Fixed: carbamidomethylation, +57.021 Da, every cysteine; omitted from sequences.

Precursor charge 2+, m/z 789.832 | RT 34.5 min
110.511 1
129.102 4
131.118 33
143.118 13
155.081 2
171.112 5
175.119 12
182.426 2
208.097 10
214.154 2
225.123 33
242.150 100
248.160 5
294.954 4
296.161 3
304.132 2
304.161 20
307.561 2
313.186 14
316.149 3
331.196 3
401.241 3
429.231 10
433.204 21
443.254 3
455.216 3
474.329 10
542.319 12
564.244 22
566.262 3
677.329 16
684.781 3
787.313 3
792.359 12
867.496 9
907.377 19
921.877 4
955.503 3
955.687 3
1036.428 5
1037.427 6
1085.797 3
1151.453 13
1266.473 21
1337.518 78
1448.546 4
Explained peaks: y1 +R = 175.119, y2 +E = 304.161, y3 +E = 433.204, y4 +M = 564.244, y5 +L = 677.329, y6 +D = 792.359, y7 +D = 907.377, y8 +E = 1036.428, y9 +D = 1151.453, y10 +D = 1266.473, y11 +A = 1337.518, b2 +LQ = 242.150, b3 +A = 313.186, b7 = 787.313, y12-NH3 = 1448.546, b2-NH3 = 225.123, b3-NH3 = 296.161, a2 = 214.154, y8 isotope = 1037.427
Best match: LQADDEDDLMEER
Estimated confidence: confident, 99%
PTMs: none | Molecular formula: C62H99N17O29S | Monoisotopic mass: 1577.6515 Da | Explained intensity: 72% | Order taken from the database: L1-Q2

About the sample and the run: Sample species: Homo sapiens. Fragmentation was done with HCD.